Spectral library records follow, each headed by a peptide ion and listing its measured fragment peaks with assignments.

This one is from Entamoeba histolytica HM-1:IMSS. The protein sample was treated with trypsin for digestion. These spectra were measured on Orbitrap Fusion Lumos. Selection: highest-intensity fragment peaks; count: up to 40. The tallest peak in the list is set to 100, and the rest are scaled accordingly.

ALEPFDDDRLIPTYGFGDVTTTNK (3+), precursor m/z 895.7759
```text
mz 185.128 | i 100 | assignment b2+;
mz 199.108 | i 19 | assignment int(PT);
mz 217.133 | i 15;
mz 244.213 | i 12;
mz 261.156 | i 19 | assignment y2+;
mz 314.171 | i 16 | assignment b3+;
mz 319.096 | i 7;
mz 362.204 | i 16 | assignment y3+;
mz 430.201 | i 9;
mz 463.252 | i 19 | assignment y4+;
mz 466.164 | i 8;
mz 486.743 | i 11;
mz 564.299 | i 26 | assignment y5+;
mz 663.367 | i 20 | assignment y6+;
mz 700.838 | i 18 | assignment y13++;
mz 738.305 | i 9;
mz 778.395 | i 10 | assignment y7+;
mz 835.415 | i 37 | assignment y8+;
mz 857.340 | i 8;
mz 859.395 | i 17;
mz 944.483 | i 15;
mz 970.424 | i 11;
mz 972.478 | i 65;
mz 982.484 | i 17 | assignment y9+;
mz 1012.512 | i 12;
mz 1039.504 | i 48 | assignment y10+;
mz 1064.513 | i 8 | assignment y19++;
mz 1083.509 | i 22;
mz 1101.521 | i 9;
mz 1138.548 | i 14;
mz 1170.578 | i 8;
mz 1172.561 | i 14 | assignment b10+;
mz 1186.574 | i 50 | assignment y21++;
mz 1202.567 | i 23 | assignment y11+;
mz 1257.648 | i 19 | assignment a11+;
mz 1285.640 | i 32 | assignment b11+;
mz 1303.615 | i 11 | assignment y12+;
mz 1383.654 | i 8 | assignment y13-NH3+;
mz 1400.667 | i 53 | assignment y13+;
mz 1709.778 | i 9
```
Reliability: secure, 99%

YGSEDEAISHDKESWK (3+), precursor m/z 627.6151
```text
mz 154.050 | i 15;
mz 159.092 | i 12 | assignment Imm-W;
mz 171.076 | i 13;
mz 189.087 | i 17 | assignment int(SE-CO);
mz 193.097 | i 37 | assignment a2+;
mz 217.082 | i 19 | assignment int(SE);
mz 221.092 | i 74 | assignment b2+;
mz 235.075 | i 14;
mz 244.213 | i 29;
mz 245.077 | i 23 | assignment int(ED);
mz 308.124 | i 13 | assignment b3+;
mz 316.114 | i 22 | assignment int(DEA);
mz 332.109 | i 13 | assignment int(SED);
mz 333.191 | i 19 | assignment y2+;
mz 420.224 | i 22 | assignment y3+;
mz 465.228 | i 13 | assignment y7++;
mz 508.744 | i 28 | assignment y8++;
mz 549.267 | i 11 | assignment y4+;
mz 565.286 | i 12 | assignment y9++;
mz 589.210 | i 13;
mz 597.264 | i 11;
mz 600.805 | i 24 | assignment y10++;
mz 610.330 | i 12;
mz 649.357 | i 14;
mz 656.319 | i 13 | assignment y11-H2O++;
mz 665.324 | i 27 | assignment y11++;
mz 677.363 | i 23 | assignment y5+;
mz 722.839 | i 35 | assignment y12++;
mz 778.354 | i 12 | assignment y13-H2O++;
mz 787.367 | i 20 | assignment y13++;
mz 792.390 | i 30 | assignment y6+;
mz 830.877 | i 34 | assignment y14++;
mz 850.380 | i 33 | assignment y15-H2O++;
mz 859.386 | i 100 | assignment y15++;
mz 892.443 | i 15;
mz 929.446 | i 22 | assignment y7+;
mz 1016.478 | i 76 | assignment y8+;
mz 1021.483 | i 20;
mz 1129.563 | i 29 | assignment y9+;
mz 1200.599 | i 18 | assignment y10+
```
Reliability: secure, 99%

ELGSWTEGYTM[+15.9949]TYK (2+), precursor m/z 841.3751
```text
mz 159.092 | i 78 | assignment Imm-W;
mz 175.119 | i 9;
mz 186.123 | i 10;
mz 197.128 | i 29;
mz 215.139 | i 100 | assignment a2+;
mz 225.123 | i 46 | assignment b2-H2O+;
mz 243.134 | i 23 | assignment b2+;
mz 244.213 | i 16;
mz 254.150 | i 11;
mz 300.155 | i 9 | assignment b3+;
mz 300.203 | i 11;
mz 310.176 | i 12 | assignment y2+;
mz 313.130 | i 12;
mz 341.182 | i 14;
mz 351.166 | i 18;
mz 369.177 | i 29 | assignment b4-H2O+;
mz 411.224 | i 16 | assignment y3+;
mz 494.261 | i 9 | assignment y4-CH4SO+;
mz 527.260 | i 11;
mz 537.246 | i 19;
mz 555.257 | i 12 | assignment b5-H2O+;
mz 558.260 | i 13 | assignment y4+;
mz 595.309 | i 15 | assignment y5-CH4SO+;
mz 659.306 | i 26 | assignment y5+;
mz 813.538 | i 10;
mz 815.393 | i 37 | assignment y7-CH4SO+;
mz 822.370 | i 11 | assignment y6+;
mz 879.391 | i 56 | assignment y7+;
mz 944.435 | i 27 | assignment y8-CH4SO+;
mz 1008.433 | i 45 | assignment y8+;
mz 1045.482 | i 49 | assignment y9-CH4SO+;
mz 1109.480 | i 73 | assignment y9+;
mz 1131.588 | i 13;
mz 1162.611 | i 9;
mz 1195.584 | i 11;
mz 1231.561 | i 18 | assignment y10-CH4SO+;
mz 1263.663 | i 10;
mz 1295.562 | i 18 | assignment y10+;
mz 1375.616 | i 17 | assignment y12-CH4SO+;
mz 1439.613 | i 16 | assignment y12+
```
Reliability: secure, 99%

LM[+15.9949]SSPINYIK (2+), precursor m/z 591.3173
```text
mz 129.102 | i 18 | assignment y1-H2O+;
mz 130.086 | i 12 | assignment y1-NH3+;
mz 136.076 | i 25 | assignment Imm-Y;
mz 147.113 | i 20 | assignment y1+;
mz 169.133 | i 11;
mz 175.119 | i 6;
mz 180.102 | i 100;
mz 183.149 | i 5;
mz 197.128 | i 12 | assignment b2-CH4SO+;
mz 199.181 | i 5;
mz 200.139 | i 7;
mz 215.139 | i 4;
mz 233.165 | i 5;
mz 235.075 | i 6;
mz 242.150 | i 4;
mz 244.101 | i 6;
mz 244.213 | i 26;
mz 260.197 | i 7 | assignment y2+;
mz 261.127 | i 20 | assignment b2+;
mz 278.114 | i 4;
mz 300.203 | i 12;
mz 307.115 | i 55;
mz 325.187 | i 10 | assignment int(PIN);
mz 348.159 | i 4 | assignment b3+;
mz 374.224 | i 4 | assignment y6++;
mz 402.235 | i 5;
mz 423.260 | i 6 | assignment y3+;
mz 460.255 | i 4;
mz 488.250 | i 10 | assignment int(PINY);
mz 537.303 | i 13 | assignment y4+;
mz 559.316 | i 8 | assignment precursor-CH4SO++;
mz 601.333 | i 4 | assignment int(PINYI);
mz 662.312 | i 6;
mz 747.439 | i 35 | assignment y6+;
mz 834.472 | i 13 | assignment y7+;
mz 876.456 | i 4;
mz 903.491 | i 4 | assignment y8-H2O+;
mz 921.503 | i 56 | assignment y8+;
mz 1004.540 | i 6 | assignment y9-CH4SO+;
mz 1068.534 | i 5 | assignment y9+
```
Reliability: secure, 99%

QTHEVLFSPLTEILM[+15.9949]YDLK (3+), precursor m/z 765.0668
```text
mz 183.149 | i 41 | assignment int(PL-CO);
mz 211.145 | i 37 | assignment int(PL);
mz 225.196 | i 18;
mz 231.098 | i 21 | assignment int(TE);
mz 244.213 | i 26;
mz 260.197 | i 47 | assignment y2+;
mz 294.181 | i 48 | assignment int(PLT-H2O);
mz 312.192 | i 25 | assignment int(PLT);
mz 344.181 | i 20 | assignment int(LTE);
mz 462.735 | i 18 | assignment b8-H2O++;
mz 478.206 | i 16 | assignment b4-H2O+;
mz 479.189 | i 22 | assignment b4-NH3+;
mz 496.217 | i 28 | assignment b4+;
mz 512.254 | i 15 | assignment y8-NH3++;
mz 538.286 | i 31 | assignment y4+;
mz 539.217 | i 27 | assignment int(LM[+15.9949]YD);
mz 578.258 | i 23 | assignment b5-NH3+;
mz 595.285 | i 53 | assignment b5+;
mz 609.318 | i 20;
mz 618.327 | i 18 | assignment b11-H2O++;
mz 621.324 | i 18 | assignment y5-CH4SO+;
mz 667.856 | i 15 | assignment y11-NH3++;
mz 685.322 | i 33 | assignment y5+;
mz 691.345 | i 20 | assignment b6-NH3+;
mz 708.365 | i 48 | assignment b6+;
mz 734.407 | i 42 | assignment y6-CH4SO+;
mz 798.407 | i 87 | assignment y6+;
mz 837.423 | i 16 | assignment b7-H2O+;
mz 847.500 | i 16;
mz 855.436 | i 35 | assignment b7+;
mz 906.454 | i 14;
mz 907.436 | i 15;
mz 911.488 | i 53 | assignment y7+;
mz 924.456 | i 77 | assignment b8-H2O+;
mz 942.470 | i 100 | assignment b8+;
mz 976.531 | i 23 | assignment y8-CH4SO+;
mz 1040.534 | i 39 | assignment y8+;
mz 1077.585 | i 35 | assignment y9-CH4SO+;
mz 1141.577 | i 51 | assignment y9+;
mz 1152.599 | i 15 | assignment b10+
```
Reliability: secure, 99%

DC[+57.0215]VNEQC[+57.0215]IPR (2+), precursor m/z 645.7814
```text
mz 159.076 | i 6;
mz 175.119 | i 9 | assignment y1+;
mz 185.056 | i 4;
mz 214.119 | i 2 | assignment int(VN);
mz 232.111 | i 5;
mz 234.054 | i 4;
mz 242.012 | i 2;
mz 244.093 | i 4 | assignment int(NE);
mz 248.070 | i 14 | assignment a2+;
mz 255.145 | i 7 | assignment y2-NH3+;
mz 259.038 | i 10;
mz 266.114 | i 3;
mz 272.172 | i 62 | assignment y2+;
mz 276.065 | i 62 | assignment b2+;
mz 284.124 | i 25;
mz 343.161 | i 2 | assignment int(VNE);
mz 372.151 | i 2 | assignment int(NEQ);
mz 375.133 | i 5 | assignment b3+;
mz 385.256 | i 10 | assignment y3+;
mz 489.176 | i 2 | assignment b4+;
mz 532.181 | i 2 | assignment int(NEQC[+57.0215]);
mz 545.286 | i 19 | assignment y4+;
mz 565.322 | i 2;
mz 618.218 | i 6 | assignment b5+;
mz 655.336 | i 2;
mz 656.317 | i 5 | assignment y5-NH3+;
mz 673.344 | i 31 | assignment y5+;
mz 784.376 | i 6 | assignment y6-H2O+;
mz 802.387 | i 29 | assignment y6+;
mz 812.371 | i 2;
mz 882.378 | i 2;
mz 898.419 | i 4 | assignment y7-H2O+;
mz 899.405 | i 12 | assignment y7-NH3+;
mz 916.429 | i 100 | assignment y7+;
mz 927.398 | i 8;
mz 998.471 | i 6 | assignment y8-NH3+;
mz 1015.498 | i 43 | assignment y8+;
mz 1026.468 | i 3;
mz 1185.513 | i 2;
mz 1186.499 | i 5
```
Reliability: secure, 99%